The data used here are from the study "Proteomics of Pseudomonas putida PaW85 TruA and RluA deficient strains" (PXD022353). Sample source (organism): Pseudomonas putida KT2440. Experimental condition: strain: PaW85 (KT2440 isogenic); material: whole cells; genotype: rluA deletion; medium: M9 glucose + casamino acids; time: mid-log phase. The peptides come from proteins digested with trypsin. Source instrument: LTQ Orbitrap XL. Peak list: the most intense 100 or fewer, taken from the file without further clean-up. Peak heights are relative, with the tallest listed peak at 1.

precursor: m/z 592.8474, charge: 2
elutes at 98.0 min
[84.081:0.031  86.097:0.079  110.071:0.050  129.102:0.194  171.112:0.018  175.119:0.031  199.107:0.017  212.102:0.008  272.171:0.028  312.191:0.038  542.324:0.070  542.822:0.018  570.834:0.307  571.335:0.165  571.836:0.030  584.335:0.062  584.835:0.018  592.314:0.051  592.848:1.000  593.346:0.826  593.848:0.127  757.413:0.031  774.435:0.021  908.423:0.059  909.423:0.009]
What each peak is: 86.097 is imm L/I, 171.112 is a(2), 175.119 is y(1), 199.107 is b(2), 272.171 is y(2), 312.191 is b(3), 542.324 is y(9) 2+, 542.822 is y(9) 2+ iso1, 584.335 is parent-NH3 2+, 584.835 is parent-NH3 2+ iso1, 592.848 is parent 2+, 593.346 is parent 2+ iso1, 593.848 is parent 2+ iso2, 774.435 is y(6)
Assignment: TPLVQFARPR
P(correct): 99%
Formula: C54H89N17O13
Precursor error: -2.0 ppm
Bonds covered: 6 of 9
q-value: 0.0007
Protein match: DNA gyrase subunit A (gyrA, Q88M08)
Order not fixed by the main ion series: Q5-R8